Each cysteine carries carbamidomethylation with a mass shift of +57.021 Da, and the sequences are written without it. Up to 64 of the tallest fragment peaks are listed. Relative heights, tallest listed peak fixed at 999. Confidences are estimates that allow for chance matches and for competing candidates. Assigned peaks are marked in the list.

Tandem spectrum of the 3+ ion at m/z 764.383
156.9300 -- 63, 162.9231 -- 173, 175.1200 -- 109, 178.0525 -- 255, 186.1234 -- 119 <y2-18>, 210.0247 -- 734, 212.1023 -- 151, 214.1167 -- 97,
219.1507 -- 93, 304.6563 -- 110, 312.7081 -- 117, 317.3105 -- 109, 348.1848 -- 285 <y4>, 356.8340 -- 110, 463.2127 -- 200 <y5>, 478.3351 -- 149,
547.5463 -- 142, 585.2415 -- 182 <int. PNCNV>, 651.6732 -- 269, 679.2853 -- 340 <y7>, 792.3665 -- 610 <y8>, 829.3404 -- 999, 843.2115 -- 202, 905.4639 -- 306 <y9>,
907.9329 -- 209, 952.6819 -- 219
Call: VKELAPNCNVNFLLSEDGSGK (90%)
Mods: only the fixed ones; Chemical formula: C98H159N27O34S; Theoretical neutral mass: 2290.1263 Da; Intensity explained: 32%; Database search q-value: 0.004; Observed mass: 2290.127 Da; Order not shown by the fragments: V1-F12, S15-E16, G18-K21

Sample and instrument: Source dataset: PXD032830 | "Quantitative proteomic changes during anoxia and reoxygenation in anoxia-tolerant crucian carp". The sample: organism: Carassius carassius. The proteins were cleaved with trypsin. Acquired on Q Exactive.